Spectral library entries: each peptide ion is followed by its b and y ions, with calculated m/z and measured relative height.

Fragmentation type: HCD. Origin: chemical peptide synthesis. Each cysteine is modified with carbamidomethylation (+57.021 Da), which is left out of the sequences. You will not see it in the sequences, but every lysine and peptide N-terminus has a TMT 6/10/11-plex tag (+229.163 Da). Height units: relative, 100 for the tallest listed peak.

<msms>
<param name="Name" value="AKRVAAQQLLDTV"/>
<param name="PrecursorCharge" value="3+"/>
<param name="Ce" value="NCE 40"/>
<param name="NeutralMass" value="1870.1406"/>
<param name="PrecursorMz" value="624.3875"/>
<mz>118.086 219.134 301.207 407.787 457.321 492.840 528.358 592.387 656.417 712.959 769.501 827.014 1183.768</mz>
<RelativeIntensity>9 23 1 3 2 3 7 41 100 29 6 24 2</RelativeIntensity>
<annotation>"y1" "y2" "b1" "b3^2" "b4^2" "b5^2" "b6^2" "b7^2" "b8^2" "b9^2" "b10^2" "b11^2" "b7"</annotation>
</msms>

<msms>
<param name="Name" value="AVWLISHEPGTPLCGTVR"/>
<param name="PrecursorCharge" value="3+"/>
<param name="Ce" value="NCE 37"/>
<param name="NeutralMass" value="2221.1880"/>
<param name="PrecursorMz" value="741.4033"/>
<mz>175.119 274.187 301.207 400.276 401.716 432.257 518.811 583.332 586.355 592.287 631.858 699.439 705.371 802.424 812.523 899.555 903.472 960.493 961.501 1024.545 1036.614 1057.546 1165.657 1186.589 1323.647 1410.679</mz>
<RelativeIntensity>11 1 9 18 5 4 7 15 37 5 2 62 4 28 33 47 4 10 5 1 2 100 3 10 3 3</RelativeIntensity>
<annotation>"y1" "y2" "b1" "b2" "y7^2" "y4" "b7^2" "b8^2" "b3" "y5" "b9^2" "b4" "y6" "y7" "b5" "b6" "y8" "y9" "y17^2" "b17^2" "b7" "y10" "b8" "y11" "y12" "y13"</annotation>
</msms>

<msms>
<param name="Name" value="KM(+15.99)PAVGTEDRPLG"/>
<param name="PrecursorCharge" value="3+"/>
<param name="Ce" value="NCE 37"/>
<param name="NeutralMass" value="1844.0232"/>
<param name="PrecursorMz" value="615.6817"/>
<mz>189.123 286.176 294.218 367.735 416.262 442.277 451.780 501.315 529.825 556.291 557.304 580.349 587.428 644.870 686.347 702.384 787.394 844.416 943.484 1014.521 1111.574</mz>
<RelativeIntensity>5 50 57 27 5 100 29 16 11 5 54 21 22 11 15 16 13 84 34 15 54</RelativeIntensity>
<annotation>"y2" "y3" "b1^2" "b2^2" "b3^2" "y4" "b4^2" "b5^2" "b6^2" "y11^2" "y5" "b7^2" "b1" "b8^2" "y6" "b9^2" "y7" "y8" "y9" "y10" "y11"</annotation>
</msms>

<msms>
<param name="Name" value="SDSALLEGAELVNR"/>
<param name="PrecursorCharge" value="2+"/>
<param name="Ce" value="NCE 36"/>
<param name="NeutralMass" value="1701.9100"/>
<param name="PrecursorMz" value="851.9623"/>
<mz>175.119 289.162 317.202 388.230 432.229 501.314 519.261 590.298 630.357 701.394 703.382 758.416 816.466 887.458 945.509 1000.542 1002.531 1073.568 1113.626 1184.663 1202.610 1271.695 1315.694 1386.722 1414.763</mz>
<RelativeIntensity>59 14 23 9 100 45 30 63 7 5 92 73 63 29 49 38 22 21 25 23 47 72 16 17 5</RelativeIntensity>
<annotation>"y1" "y2" "b1" "y3" "b2" "y4" "b3" "b4" "y5" "y6" "b5" "y7" "b6" "y8" "b7" "y9" "b8" "b9" "y10" "y11" "b10" "y12" "b11" "y13" "b12"</annotation>
</msms>

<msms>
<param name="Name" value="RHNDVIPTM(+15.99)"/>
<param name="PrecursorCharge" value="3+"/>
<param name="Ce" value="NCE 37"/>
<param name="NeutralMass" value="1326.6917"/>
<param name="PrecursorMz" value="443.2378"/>
<mz>166.053 267.101 319.190 364.154 376.704 386.271 426.238 482.780 531.306 752.400 851.469 964.553</mz>
<RelativeIntensity>13 2 1 2 100 1 33 20 2 11 8 3</RelativeIntensity>
<annotation>"y1" "y2" "b3^2" "y3" "b4^2" "b1" "b5^2" "b6^2" "b7^2" "b4" "b5" "b6"</annotation>
</msms>

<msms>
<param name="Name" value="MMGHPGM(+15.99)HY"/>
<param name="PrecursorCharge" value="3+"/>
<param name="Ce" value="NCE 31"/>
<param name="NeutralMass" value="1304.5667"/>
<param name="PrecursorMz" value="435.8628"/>
<mz>182.081 310.628 319.140 343.669 361.211 392.196 420.707 466.175 492.251 494.224 523.197 549.273 562.754 620.250 686.332 840.406</mz>
<RelativeIntensity>11 9 16 11 12 1 8 2 22 6 6 100 1 14 26 2</RelativeIntensity>
<annotation>"y1" "y5^2" "y2" "b4^2" "b1" "b5^2" "b6^2" "y3" "b2" "b7^2" "y4" "b3" "b8^2" "y5" "b4" "b6"</annotation>
</msms>

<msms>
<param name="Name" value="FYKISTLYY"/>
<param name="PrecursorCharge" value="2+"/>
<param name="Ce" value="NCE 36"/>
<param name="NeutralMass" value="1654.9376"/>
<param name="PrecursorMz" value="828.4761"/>
<mz>182.081 345.145 377.239 505.826 540.302 549.342 599.865 656.407 737.939 897.560 1010.644 1097.676 1116.650 1198.724 1279.714 1311.808</mz>
<RelativeIntensity>3 10 19 25 14 56 100 66 23 13 6 6 3 7 6 3</RelativeIntensity>
<annotation>"y1" "y2" "b1" "b4^2" "b2" "b5^2" "b6^2" "b7^2" "b8^2" "b3" "b4" "b5" "y7" "b6" "y8" "b7"</annotation>
</msms>

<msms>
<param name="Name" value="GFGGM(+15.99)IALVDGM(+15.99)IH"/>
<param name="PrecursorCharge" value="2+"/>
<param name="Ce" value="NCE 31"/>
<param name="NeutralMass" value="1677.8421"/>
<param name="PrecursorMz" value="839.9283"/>
<mz>156.077 269.161 287.192 416.196 434.260 473.218 491.282 548.303 588.245 623.302 687.313 695.338 800.397 808.422 871.434 879.460 992.544 1091.612 1206.639 1263.661 1410.696 1523.780</mz>
<RelativeIntensity>94 25 3 3 5 18 3 2 9 5 4 8 6 100 2 18 16 10 12 5 6 4</RelativeIntensity>
<annotation>"y1" "y2" "b1" "y3" "b2" "y4" "b3" "b4" "y5" "y12^2" "y6" "b5" "y7" "b6" "y8" "b7" "b8" "b9" "b10" "b11" "b12" "b13"</annotation>
</msms>